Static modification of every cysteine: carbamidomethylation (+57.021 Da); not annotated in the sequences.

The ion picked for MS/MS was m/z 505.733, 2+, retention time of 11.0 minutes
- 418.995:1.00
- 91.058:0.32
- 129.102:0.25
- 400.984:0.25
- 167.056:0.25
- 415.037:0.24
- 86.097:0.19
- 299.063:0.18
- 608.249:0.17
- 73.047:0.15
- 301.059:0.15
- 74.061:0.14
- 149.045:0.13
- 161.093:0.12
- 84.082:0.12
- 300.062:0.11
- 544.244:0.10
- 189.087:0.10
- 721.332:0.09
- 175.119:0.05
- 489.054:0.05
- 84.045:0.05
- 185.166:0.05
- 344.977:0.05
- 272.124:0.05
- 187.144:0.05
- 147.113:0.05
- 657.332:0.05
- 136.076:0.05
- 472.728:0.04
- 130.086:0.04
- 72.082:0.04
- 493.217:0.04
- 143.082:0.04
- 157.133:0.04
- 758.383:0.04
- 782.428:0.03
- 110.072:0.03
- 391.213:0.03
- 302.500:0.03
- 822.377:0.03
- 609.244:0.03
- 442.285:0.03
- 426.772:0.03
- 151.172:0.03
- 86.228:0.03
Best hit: TSTLDNGM[+15.9949]R - 0.99
Theoretical neutral mass: 1009.4499 Da
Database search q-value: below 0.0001
Order not shown by the fragments: T1-S2, N6-M8
Peak labels:
  86.097 Imm-L/I
  608.249 y5
  74.061 a1
  161.093 a2
  544.244 y5-CH4SO
  189.087 b2
  721.332 y6
  175.119 y1
  272.124 b3-H2O
  657.332 y6-CH4SO
  493.217 y4
  758.383 y7-CH4SO
  822.377 y7

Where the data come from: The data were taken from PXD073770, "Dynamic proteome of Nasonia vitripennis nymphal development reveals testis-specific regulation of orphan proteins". Sample source (organism): Nasonia vitripennis. Proteolysis was carried out with trypsin. The experiment used Q Exactive HF as its mass spectrometer.